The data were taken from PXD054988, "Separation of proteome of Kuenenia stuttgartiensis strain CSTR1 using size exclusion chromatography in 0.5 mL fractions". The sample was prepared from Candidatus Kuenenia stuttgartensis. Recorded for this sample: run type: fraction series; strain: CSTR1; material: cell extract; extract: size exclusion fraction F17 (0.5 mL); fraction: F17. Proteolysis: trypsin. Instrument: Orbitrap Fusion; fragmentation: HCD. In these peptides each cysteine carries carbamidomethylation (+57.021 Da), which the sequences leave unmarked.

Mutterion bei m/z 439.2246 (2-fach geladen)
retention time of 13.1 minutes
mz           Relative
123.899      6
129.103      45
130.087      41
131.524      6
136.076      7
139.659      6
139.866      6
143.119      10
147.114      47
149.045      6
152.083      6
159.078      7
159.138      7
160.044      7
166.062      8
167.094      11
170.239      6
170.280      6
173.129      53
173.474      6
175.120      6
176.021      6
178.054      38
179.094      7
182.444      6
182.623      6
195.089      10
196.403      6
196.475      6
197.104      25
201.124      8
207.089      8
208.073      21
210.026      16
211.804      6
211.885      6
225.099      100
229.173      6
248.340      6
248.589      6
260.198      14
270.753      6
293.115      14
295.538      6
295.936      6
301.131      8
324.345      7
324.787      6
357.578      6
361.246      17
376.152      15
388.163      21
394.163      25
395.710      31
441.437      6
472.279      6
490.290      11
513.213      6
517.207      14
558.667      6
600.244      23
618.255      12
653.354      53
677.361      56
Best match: SHYETLK [0.99]
PTMs: none
Intensity explained: 56%
Bond coverage: 6 of 6
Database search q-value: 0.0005
Protein's organism: Kuenenia stuttgartiensis
Observed mass: 876.435 Da
Fragment annotation: {"129.103": "y1-H2O", "130.087": "y1-NH3", "136.076": "Imm-Y", "147.114": "y1", "197.104": "a2", "207.089": "b2-H2O", "225.099": "b2", "260.198": "y2", "293.115": "internal YE", "301.131": "internal HY", "361.246": "y3", "376.152": "internal YET-H2O", "388.163": "b3", "394.163": "internal YET", "395.710": "y6(2+)", "472.279": "y4-H2O", "490.290": "y4", "517.207": "b4", "600.244": "b5-H2O", "618.255": "b5", "653.354": "y5"}